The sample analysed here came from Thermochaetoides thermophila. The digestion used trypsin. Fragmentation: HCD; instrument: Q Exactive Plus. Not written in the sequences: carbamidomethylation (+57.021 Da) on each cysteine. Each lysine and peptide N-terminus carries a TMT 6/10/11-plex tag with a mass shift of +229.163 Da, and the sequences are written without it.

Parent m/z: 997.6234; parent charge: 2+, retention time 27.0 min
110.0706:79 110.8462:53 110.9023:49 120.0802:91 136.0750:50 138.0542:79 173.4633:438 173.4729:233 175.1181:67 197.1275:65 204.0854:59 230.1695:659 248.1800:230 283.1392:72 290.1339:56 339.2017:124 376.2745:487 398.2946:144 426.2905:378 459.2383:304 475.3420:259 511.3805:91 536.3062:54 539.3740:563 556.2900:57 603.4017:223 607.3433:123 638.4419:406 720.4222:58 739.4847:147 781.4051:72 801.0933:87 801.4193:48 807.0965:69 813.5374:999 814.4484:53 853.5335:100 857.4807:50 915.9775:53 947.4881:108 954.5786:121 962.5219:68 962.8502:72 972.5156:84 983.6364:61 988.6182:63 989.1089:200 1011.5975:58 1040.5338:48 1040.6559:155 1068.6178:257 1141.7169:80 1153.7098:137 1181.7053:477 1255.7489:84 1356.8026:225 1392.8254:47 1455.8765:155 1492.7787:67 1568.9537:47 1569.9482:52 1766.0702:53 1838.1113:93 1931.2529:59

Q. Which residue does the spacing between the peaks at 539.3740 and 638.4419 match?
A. The peaks are 99.0679 apart, matching valine (V) with residue mass 99.0684.

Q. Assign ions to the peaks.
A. 376.27 y1 +K; 475.34 y2 +V; 603.40 y3 +Q; 813.54 y5 +PL; 983.64 y7 +GI; 1040.66 y8 +G; 1141.72 y9 +T; 1255.75 y10 +N; 1356.80 y11 +T; 1455.88 y12 +V; 1568.95 y13 +I; 426.29 b2 +PV; 539.37 b3 +I; 638.44 b4 +V; 739.48 b5 +T; 853.53 b6 +N; 954.58 b7 +T; 1011.60 b8 +G; 1068.62 b9 +G; 1181.71 b10 +I; 398.29 a2; 511.38 a3; 1153.71 a10; 988.62 parent-H2O^2+; 989.11 parent-NH3^2+; 339.20 int(PLQ); 230.17 cleaved tag; 1569.95 y13 isotope

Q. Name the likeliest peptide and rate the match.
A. PVIVTNTGGIPLQVK (confidence 99%)